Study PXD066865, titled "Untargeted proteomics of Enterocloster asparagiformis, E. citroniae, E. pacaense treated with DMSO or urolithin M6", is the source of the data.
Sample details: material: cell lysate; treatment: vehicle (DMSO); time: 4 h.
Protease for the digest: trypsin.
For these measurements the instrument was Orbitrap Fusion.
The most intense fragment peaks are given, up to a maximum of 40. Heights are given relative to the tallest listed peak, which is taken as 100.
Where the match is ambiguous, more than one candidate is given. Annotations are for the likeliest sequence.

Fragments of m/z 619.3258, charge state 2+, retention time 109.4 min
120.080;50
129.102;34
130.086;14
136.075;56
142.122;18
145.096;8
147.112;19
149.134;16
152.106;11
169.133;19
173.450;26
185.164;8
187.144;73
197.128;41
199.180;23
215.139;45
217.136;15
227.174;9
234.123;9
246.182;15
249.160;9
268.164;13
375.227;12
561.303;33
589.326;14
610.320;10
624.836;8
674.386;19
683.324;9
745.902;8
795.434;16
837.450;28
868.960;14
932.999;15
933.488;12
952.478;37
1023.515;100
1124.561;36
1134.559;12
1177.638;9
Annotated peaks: 147.112 is y1 +K; 246.182 is y2 +V; 375.227 is y3 +E; 561.303 is y4 +W; 674.386 is y5 +L; 837.450 is y6 +Y; 952.478 is y7 +D; 1023.515 is y8 +A; 1124.561 is y9 +T; 215.139 is b2 +LT; 129.102 is y1-H2O; 130.086 is y1-NH3; 197.128 is b2-H2O; 268.164 is b3-H2O; 187.144 is a2; 610.320 is parent-H2O^2; 136.075 is imm. Y
Matches:
1) LTADYLWEVK, near certain, 99%
Modifications: none | Matched intensity: 64% | Cleavages seen: 9 of 9 | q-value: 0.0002 | Precursor neutral mass: 1236.637 Da | Residues the ladder does not order: none